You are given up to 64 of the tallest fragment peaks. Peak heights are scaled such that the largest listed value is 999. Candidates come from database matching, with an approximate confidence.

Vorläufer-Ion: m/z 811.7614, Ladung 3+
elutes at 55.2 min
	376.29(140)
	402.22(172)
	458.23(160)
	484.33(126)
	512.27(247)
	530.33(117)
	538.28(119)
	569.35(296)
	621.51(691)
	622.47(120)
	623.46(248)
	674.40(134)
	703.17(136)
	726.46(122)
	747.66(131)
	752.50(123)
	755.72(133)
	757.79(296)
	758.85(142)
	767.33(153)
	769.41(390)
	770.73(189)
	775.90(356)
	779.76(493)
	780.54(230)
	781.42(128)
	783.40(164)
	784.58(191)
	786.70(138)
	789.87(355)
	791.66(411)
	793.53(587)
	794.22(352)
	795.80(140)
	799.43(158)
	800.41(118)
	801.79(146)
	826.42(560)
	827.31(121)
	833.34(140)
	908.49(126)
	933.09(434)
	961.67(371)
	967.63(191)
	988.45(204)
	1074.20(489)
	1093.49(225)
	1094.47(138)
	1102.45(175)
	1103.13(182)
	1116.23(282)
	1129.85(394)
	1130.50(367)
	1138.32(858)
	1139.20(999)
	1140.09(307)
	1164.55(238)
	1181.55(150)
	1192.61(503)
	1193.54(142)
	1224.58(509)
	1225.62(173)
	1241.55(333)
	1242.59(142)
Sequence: (tmt)-GPQGP(ox)SGPP(ox)GVP(ox)GSP(ox)GLSRP(ox)GLR [0.35]; alternatively none of these [0.65]
Fragment annotation: y4 = 458.23; y12 = 1241.55; y12 2+ = 621.51; y19 2+ = 933.09; y20 2+ = 961.67; y22 2+ = 1074.20; b3 = 512.27; b4 = 569.35; b6 = 769.41; b7 = 826.42; b10 = 1093.49; b11 = 1192.61; b19 2+ = 988.45; b22 2+ = 1129.85; a3 = 484.33; b7 iso1 = 827.31; b10 iso1 = 1094.47; b11 iso1 = 1193.54; y12 iso1 = 1242.59

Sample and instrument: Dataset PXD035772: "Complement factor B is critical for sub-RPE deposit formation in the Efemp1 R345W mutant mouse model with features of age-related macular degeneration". The biological source of the sample is Mus musculus. Proteins were digested with trypsin. Spectra from Orbitrap Fusion Lumos, fragmentation method CID. MS2 resolution: low (0.5 m/z tolerance).